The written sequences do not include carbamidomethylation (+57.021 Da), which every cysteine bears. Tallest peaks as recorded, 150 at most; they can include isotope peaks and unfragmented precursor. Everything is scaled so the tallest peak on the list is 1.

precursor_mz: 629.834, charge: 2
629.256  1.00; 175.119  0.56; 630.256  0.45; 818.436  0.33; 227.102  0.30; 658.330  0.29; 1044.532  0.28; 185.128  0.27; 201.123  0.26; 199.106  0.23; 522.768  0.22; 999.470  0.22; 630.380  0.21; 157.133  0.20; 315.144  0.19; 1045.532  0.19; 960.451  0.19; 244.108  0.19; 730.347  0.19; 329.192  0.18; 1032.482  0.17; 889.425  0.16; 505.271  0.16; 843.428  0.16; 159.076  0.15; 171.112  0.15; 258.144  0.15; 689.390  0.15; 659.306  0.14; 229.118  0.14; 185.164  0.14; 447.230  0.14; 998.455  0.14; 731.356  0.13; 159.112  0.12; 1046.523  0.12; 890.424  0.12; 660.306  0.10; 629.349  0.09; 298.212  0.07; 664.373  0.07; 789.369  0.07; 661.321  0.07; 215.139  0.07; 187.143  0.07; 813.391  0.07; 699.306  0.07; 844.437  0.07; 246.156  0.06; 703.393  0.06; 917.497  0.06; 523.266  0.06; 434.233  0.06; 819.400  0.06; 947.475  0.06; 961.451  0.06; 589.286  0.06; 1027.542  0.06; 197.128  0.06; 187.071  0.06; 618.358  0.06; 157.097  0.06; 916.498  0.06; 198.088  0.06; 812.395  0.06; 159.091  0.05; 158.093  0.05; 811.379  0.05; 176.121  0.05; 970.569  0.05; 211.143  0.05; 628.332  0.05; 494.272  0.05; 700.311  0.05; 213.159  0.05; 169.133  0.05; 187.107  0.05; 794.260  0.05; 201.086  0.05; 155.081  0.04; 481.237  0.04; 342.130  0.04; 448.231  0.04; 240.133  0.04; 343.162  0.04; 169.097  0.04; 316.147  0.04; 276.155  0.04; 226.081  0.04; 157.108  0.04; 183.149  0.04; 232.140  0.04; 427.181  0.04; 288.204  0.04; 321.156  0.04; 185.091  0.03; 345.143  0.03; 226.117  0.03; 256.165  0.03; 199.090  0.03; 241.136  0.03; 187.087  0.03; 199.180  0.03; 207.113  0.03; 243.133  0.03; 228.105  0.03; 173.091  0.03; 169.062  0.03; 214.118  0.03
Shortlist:
1. LTPEEALAGTTR (confidence 99%)
Elemental formula: C53H91N15O20 | Calculated monoisotopic mass: 1257.6565 Da | Matched intensity: 21% | Bond coverage: 8 of 11 | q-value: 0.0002 | From protein: Imidazolonepropionase (hutI, Q5LRD9) | Observed mass: 1257.653 Da
Peaks accounted for: 175.119 [y1] | 818.436 [y8] | 1044.532 [y10] | 522.768 [y10++] | 1045.532 [y10 M+1] | 505.271 [y5] | 689.390 [y7] | 215.139 [b2] | 187.143 [a2] | 523.266 [y10++ M+1] | 434.233 [y4] | 947.475 [y9] | 197.128 [b2-H2O] | 618.358 [y6] | 158.093 [y1-NH3] | 176.121 [y1 M+1] | 157.108 [y1-H2O] | 427.181 [PEEA internal] | 256.165 [ALA internal]

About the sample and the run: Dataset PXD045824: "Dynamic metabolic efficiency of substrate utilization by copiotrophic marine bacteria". Species in the dataset: Alteromonas macleodii and Ruegeria pomeroyi DSS-3. Protease used: trypsin. Recorded on Orbitrap Fusion.